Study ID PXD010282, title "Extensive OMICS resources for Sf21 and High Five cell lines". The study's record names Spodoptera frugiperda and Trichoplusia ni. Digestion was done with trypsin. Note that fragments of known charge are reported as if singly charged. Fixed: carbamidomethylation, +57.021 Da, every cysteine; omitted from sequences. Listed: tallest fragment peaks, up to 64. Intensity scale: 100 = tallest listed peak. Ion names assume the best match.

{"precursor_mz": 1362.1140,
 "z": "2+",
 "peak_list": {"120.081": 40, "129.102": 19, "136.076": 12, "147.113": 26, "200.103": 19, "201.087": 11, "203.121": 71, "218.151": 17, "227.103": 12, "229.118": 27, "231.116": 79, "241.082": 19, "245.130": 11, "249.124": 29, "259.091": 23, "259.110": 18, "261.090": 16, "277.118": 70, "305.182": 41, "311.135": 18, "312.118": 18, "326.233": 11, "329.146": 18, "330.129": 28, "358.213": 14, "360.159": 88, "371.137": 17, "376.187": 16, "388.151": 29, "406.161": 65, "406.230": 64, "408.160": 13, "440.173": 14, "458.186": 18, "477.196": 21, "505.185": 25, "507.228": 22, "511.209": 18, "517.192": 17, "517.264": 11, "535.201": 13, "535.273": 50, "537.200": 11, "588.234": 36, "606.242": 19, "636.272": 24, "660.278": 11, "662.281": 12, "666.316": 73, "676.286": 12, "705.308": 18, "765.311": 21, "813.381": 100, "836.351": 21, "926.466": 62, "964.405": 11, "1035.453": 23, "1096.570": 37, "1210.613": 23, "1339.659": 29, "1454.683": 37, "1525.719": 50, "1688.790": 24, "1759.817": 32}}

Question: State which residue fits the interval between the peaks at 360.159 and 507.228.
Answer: The peaks are 147.069 apart, matching phenylalanine (F) with residue mass 147.068.

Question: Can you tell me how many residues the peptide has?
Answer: 24 residues.

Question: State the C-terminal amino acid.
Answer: Lysine (K)

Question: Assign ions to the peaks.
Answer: y1 147.113, y2 218.151, y3 305.182, y4 406.230, y5 535.273, y6 666.316, y7 813.381, y8 926.466, y10 1096.570, y11 1210.613, y12 1339.659, y13 1454.683, y14 1525.719, y15 1688.790, y16 1759.817, b2 231.116, b3 360.159, b4 507.228, b5 636.272, b6 765.311, b7 836.351, b8 964.405, b9 1035.453, y1-H2O 129.102, y5-H2O 517.264, a2 203.121, int(AQ) 200.103, int(EA) 201.087, int(VE) 229.118, int(EE-H2O) 241.082, int(EF-CO) 249.124, int(EE) 259.091, int(EF-H2O) 259.110, int(ME) 261.090, int(EF) 277.118, int(EAQ-H2O) 311.135, int(EEA-H2O) 312.118, int(EAQ) 329.146, int(EEA) 330.129, int(VEF) 376.187, int(EFE-H2O) 388.151, int(EFE) 406.161, int(FME) 408.160, int(EEAQ) 458.186, int(FEEA) 477.196, int(EFEE) 535.201, immonium F 120.081, immonium Y 136.076

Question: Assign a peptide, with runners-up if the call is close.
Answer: {"MVEFEEAQAYADENGLLFMETSAK": "99%"}